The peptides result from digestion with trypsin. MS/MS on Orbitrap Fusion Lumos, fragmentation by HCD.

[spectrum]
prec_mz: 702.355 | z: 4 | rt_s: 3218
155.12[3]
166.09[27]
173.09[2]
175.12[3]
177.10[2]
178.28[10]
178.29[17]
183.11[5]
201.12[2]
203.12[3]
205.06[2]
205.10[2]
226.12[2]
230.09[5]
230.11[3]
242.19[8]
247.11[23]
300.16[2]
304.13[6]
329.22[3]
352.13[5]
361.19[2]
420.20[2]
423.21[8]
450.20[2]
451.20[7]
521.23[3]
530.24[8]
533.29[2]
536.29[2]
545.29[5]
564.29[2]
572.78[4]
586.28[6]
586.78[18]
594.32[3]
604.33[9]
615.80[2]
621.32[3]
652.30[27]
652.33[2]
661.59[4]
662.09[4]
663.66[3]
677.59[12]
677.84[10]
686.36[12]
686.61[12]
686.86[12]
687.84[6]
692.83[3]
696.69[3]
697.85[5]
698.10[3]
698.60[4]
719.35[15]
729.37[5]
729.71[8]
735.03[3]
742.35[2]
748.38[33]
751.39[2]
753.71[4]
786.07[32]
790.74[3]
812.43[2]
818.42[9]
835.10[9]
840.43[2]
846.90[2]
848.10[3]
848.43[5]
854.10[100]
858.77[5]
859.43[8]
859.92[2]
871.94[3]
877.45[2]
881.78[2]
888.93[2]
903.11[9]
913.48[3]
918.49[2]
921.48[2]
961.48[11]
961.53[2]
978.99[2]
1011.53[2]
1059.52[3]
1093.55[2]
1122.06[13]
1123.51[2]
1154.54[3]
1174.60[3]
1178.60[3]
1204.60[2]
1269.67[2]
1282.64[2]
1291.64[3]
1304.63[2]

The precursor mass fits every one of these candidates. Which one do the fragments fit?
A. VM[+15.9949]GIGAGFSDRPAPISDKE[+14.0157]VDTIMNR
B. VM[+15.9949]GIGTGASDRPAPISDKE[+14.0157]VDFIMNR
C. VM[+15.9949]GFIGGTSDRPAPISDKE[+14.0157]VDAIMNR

C, sequence VM[+15.9949]GFIGGTSDRPAPISDKE[+14.0157]VDAIMNR. Matches (b and y ions) = 10 for A, 8 for B and 28 for C.

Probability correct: 90%
Matched peaks:
175.12 y1
177.10 internal GF-CO
183.11 b2-CH4SO
201.12 internal IS
205.06 internal M[+15.9949]G
205.10 internal GF
247.11 b2
300.16 internal DAI
304.13 b3
352.13 internal M[+15.9949]GF
420.20 y3
423.21 a4
451.20 b4
533.29 y4
536.29 y9-H2O^2
545.29 y9^2
564.29 b5
604.33 y5
663.66 b19^3
677.59 y25^4
677.84 y25^4 iso1
686.36 precursor-CH4SO^4
686.61 precursor-CH4SO^4 iso1
686.86 precursor-CH4SO^4 iso2
692.83 b14-H2O^2
696.69 b20^3
697.85 precursor-H2O^4
698.10 precursor-NH3^4
719.35 y6
729.37 y20^3
729.71 y20^3 iso1
735.03 b21^3
748.38 y21^3
751.39 y13^2
786.07 y22^3
818.42 y7
835.10 y23^3
854.10 y24^3
903.11 y25^3
913.48 y16^2
961.48 y8
1093.55 y20^2
1122.06 y21^2
1178.60 y22^2
1204.60 y10
1291.64 y11